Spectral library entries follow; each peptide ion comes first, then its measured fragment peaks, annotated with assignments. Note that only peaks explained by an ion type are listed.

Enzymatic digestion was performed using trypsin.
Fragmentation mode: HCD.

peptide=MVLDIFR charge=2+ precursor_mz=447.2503
203.1211:100 "a2"
663.3821:90 "y5"
435.2713:41 "y3"
104.0528:37 "imm M"
550.2984:28 "y4"
762.4506:24 "y6"
231.1163:16 "b2"
175.1190:16 "y1"
305.1607:12 "y2-17"
120.0808:8 "imm F"
322.1877:5 "y2"
229.1183:5 "int LD"
342.2019:4 "int LDI"
418.2447:3 "y3-17"
201.1233:3 "int LD-28"
328.1862:3 "int VLD"
533.2701:3 "y4-17"
158.0926:2 "y1-17"
646.3564:2 "y5-17"
185.1653:2 "int VL-28"
233.1651:2 "int IF-28"
261.1596:2 "int IF"
213.1598:1 "int VL"
Posterior probability: 95%

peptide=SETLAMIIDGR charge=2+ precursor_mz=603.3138
187.1442:100 "int TL-28"
775.4135:46 "y7"
704.3765:30 "y6"
232.1406:28 "y2"
989.5420:23 "y9"
217.0821:21 "b2"
215.1392:17 "int TL"
300.1191:16 "b3-18"
888.4977:15 "y8"
573.3361:15 "y5"
189.0871:14 "a2"
318.1297:13 "b3"
460.2519:9 "y4"
175.1192:5 "y1"
413.2033:4 "b4-18"
347.1674:4 "y3"
245.1319:4 "int MI"
229.1185:4 "int ID"
286.1765:3 "int TLA"
316.1689:3 "int LAM"
217.1369:3 "int MI-28"
972.5214:3 "y9-17"
484.2403:3 "b5-18"
201.1235:3 "int ID-28"
197.1288:2 "int TL-18"
104.0529:2 "imm M"
330.1411:2 "y3-17"
Posterior probability: 99%

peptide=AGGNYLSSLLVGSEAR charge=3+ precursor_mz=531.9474
519.2520:100 "y5"
618.3209:61 "y6"
246.1559:27 "y2"
731.4050:25 "y7"
175.1188:16 "y1"
462.2303:12 "y4"
463.1933:9 "b5"
136.0756:9 "imm Y"
501.2413:7 "y5-18"
732.3334:6 "b8-18"
229.1296:6 "y2-17"
129.0658:5 "b2"
502.2250:5 "y5-17"
750.3436:5 "b8"
733.3215:5 "b8-17"
270.1445:5 "int LSS-18"
645.2961:5 "b7-18"
559.2502:4 "b6-17"
446.1682:4 "b5-17"
845.4115:4 "b9-18"
576.2802:4 "b6"
158.0927:4 "a3"
1018.5549:4 "y10"
173.1285:3 "int LS-28"
300.1301:3 "b4"
600.3087:3 "y6-18"
375.1992:3 "y3"
201.1234:3 "int LS"
863.4257:3 "b9"
101.0708:3 "a2"
229.0936:3 "int GGN"
392.1569:3 "int GGNY"
274.1039:2 "int GSE"
256.0925:2 "int GSE-18"
435.1981:2 "a5"
844.4839:2 "y8"
145.0605:2 "int GS"
976.5134:2 "b10"
102.0549:2 "imm E"
288.1553:2 "int LSS"
300.6594:2 "y6-18^2"
277.1542:2 "int YL"
548.2817:2 "a6"
Posterior probability: 99%

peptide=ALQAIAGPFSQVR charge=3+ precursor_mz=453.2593
489.2782:100 "y4"
157.1337:98 "a2"
636.3469:84 "y5"
313.1870:43 "b3"
861.4578:41 "y8"
101.0710:41 "imm Q"
367.2025:40 "y6^2"
733.4000:38 "y6"
790.4209:38 "y7"
175.1192:37 "y1"
185.1286:30 "b2"
120.0808:29 "imm F"
384.2245:28 "b4"
155.0816:22 "int GP"
217.1334:21 "int PF-28"
200.1032:20 "int QA"
402.2459:16 "y3"
127.0867:15 "int GP-28"
242.1504:13 "int LQ"
296.1608:12 "b3-17"
274.1881:12 "y2"
172.1083:11 "int QA-28"
216.0976:10 "int SQ"
497.3084:10 "b5"
974.5389:10 "y9"
618.3364:9 "y5-18"
385.2226:9 "y3-17"
625.3662:9 "b7"
472.2521:8 "y4-17"
257.1609:8 "y2-17"
158.0924:7 "y1-17"
129.0659:6 "int AG"
245.1291:6 "int PF"
772.4136:5 "y7-18"
426.2701:5 "int LQAI"
339.2025:5 "int IAGP"
226.1189:5 "int AGP"
358.1981:4 "y6-18^2"
843.4481:4 "y8-18"
356.2303:4 "a4"
Posterior probability: 99%